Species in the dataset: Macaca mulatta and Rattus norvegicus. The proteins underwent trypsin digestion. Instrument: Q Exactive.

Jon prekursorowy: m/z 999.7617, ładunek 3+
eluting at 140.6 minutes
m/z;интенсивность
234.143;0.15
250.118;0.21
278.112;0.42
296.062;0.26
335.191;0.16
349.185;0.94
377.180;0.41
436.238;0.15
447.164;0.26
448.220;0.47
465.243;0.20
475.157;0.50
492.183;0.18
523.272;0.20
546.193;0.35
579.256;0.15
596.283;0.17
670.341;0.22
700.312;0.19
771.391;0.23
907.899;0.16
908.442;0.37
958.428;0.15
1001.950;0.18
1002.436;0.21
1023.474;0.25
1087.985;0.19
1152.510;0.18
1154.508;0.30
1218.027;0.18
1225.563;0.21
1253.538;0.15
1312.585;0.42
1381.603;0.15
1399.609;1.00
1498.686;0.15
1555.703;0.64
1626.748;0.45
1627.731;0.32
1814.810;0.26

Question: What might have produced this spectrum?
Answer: QS[+79.9663]PVAMETASTGMAGVSSAMDHTFSTTSK
Match confidence: 0.99

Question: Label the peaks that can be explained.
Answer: 1399.609 -> y13, 1555.703 -> y15, 475.157 -> b4-NH3, 1626.748 -> y16, 1312.585 -> y12, 908.442 -> y8, 546.193 -> b5-NH3, 1154.508 -> y10, 1814.810 -> y18, 296.062 -> b2, 1023.474 -> y9, 771.391 -> y7, 670.341 -> y6, 1225.563 -> y11, 523.272 -> y5, 465.243 -> b5-H3PO4, 700.312 -> y13(2+), 1087.985 -> y22(2+), 1001.950 -> y20(2+), 492.183 -> b4, 1152.510 -> y23(2+), 1218.027 -> y24(2+), 596.283 -> b6-H3PO4, 907.899 -> y18(2+), 335.191 -> y3, 1498.686 -> y14, 958.428 -> y19(2+), 1381.603 -> y13-H2O, 234.143 -> y2, 436.238 -> y4, 1253.538 -> y25(2+)

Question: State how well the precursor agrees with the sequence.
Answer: Against the calculated m/z of 999.7607, the error is +1.0 ppm.

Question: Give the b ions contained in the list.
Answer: b2 and b4.